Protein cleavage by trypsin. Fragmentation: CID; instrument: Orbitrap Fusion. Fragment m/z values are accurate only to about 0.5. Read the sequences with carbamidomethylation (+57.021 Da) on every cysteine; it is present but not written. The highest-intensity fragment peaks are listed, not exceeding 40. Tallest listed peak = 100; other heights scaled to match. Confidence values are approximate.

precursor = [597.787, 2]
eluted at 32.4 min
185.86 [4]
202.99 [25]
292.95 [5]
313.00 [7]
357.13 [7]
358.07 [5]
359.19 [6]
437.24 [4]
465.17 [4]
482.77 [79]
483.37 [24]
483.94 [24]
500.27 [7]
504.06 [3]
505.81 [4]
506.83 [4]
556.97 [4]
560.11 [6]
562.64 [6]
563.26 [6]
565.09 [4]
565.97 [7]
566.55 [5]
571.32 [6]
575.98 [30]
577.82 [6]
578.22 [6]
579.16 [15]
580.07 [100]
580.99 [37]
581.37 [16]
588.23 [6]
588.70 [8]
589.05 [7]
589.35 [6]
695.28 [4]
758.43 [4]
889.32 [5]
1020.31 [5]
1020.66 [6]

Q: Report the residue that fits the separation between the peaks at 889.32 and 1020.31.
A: Gap of 130.99 observed, consistent with residue mass 131.04 for methionine (M).

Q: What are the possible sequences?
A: TELREEMMR
Certainty: 0.99

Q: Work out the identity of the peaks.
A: 437.24 = y(3), 695.28 = y(5), 482.77 = y(7)(2+), 500.27 = b(4), 758.43 = b(6), 889.32 = b(7), 1020.31 = b(8), 202.99 = a(2), 588.70 = prec-H2O(2+)